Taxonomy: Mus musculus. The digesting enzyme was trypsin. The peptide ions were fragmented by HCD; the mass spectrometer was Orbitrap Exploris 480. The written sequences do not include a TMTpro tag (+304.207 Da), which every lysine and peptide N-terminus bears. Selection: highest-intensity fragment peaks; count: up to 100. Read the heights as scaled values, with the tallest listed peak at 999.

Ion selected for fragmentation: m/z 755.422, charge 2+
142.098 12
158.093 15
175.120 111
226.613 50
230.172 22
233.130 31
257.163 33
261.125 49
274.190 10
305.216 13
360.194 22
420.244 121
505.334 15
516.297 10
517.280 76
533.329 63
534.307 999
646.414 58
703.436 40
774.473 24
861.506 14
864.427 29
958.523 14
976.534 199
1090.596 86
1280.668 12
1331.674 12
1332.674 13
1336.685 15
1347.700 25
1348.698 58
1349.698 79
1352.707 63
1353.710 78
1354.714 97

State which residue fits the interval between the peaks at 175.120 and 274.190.
Taking the difference yields 99.070, in agreement with valine (V), residue mass 99.068.

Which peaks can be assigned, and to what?
m/z 158.093: y1-NH3+
m/z 175.120: y1+
m/z 233.130: internal PY-CO
m/z 257.163: y2-NH3+
m/z 261.125: internal PY
m/z 274.190: y2+
m/z 305.216: tag ion
m/z 360.194: internal PYV
m/z 420.244: b1+
m/z 505.334: a2+
m/z 516.297: y4-H2O+
m/z 517.280: y4-NH3+
m/z 533.329: b2+
m/z 534.307: y4+
m/z 646.414: b3+
m/z 703.436: b4+
m/z 774.473: b5+
m/z 861.506: b6+
m/z 864.427: y8+
m/z 958.523: b7-H2O+
m/z 976.534: b7+
m/z 1090.596: y10+

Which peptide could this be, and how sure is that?
DILGASDPYVR (firm)

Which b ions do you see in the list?
b1, b2, b3, b4, b5, b6 and b7.